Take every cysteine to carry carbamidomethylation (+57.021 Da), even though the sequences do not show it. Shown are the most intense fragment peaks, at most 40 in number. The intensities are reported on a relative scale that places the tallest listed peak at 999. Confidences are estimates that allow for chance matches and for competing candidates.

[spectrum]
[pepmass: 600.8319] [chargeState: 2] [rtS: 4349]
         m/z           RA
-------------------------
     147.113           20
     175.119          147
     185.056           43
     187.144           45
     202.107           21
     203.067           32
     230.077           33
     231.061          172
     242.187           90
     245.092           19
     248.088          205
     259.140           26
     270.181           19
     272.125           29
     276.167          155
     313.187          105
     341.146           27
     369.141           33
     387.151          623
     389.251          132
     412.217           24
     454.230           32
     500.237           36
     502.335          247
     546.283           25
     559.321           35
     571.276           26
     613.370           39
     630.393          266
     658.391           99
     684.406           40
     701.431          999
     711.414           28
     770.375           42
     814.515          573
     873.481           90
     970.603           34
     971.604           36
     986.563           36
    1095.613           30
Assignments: 701.43 y6; 387.15 b3; 814.52 y7; 630.39 y5; 502.34 y4; 231.06 b2; 276.17 y2; 175.12 y1; 389.25 y3; 313.19 int. LAQ; 242.19 int. K(+27.99)L-28; 684.41 y6-17; 613.37 y5-17; 500.24 b4; 971.60 y8+i; 970.60 y8; 369.14 b3-18; 203.07 a2; 272.13 int. DK(+27.99); 259.14 y2-17; 571.28 b5; 270.18 int. K(+27.99)L
Proposed peptide: DDK(+27.99)LAQLITR (90%)
Elemental formula: C51H89N15O18
Intensity explained: 82%
Cleavages seen: 8 of 9
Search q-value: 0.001
Measured neutral mass: 1199.649 Da

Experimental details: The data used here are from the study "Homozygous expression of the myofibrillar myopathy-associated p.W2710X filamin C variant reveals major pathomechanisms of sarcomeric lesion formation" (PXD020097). The sample under study is from Mus musculus. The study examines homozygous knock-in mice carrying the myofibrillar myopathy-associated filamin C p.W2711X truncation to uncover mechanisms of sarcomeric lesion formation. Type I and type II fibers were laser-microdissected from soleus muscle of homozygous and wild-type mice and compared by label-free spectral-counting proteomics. Experimental condition: material: soleus muscle fiber sarcoplasm, laser-microdissected; extract: tryptic digest. For digestion, trypsin was used. The instrument was Q Exactive.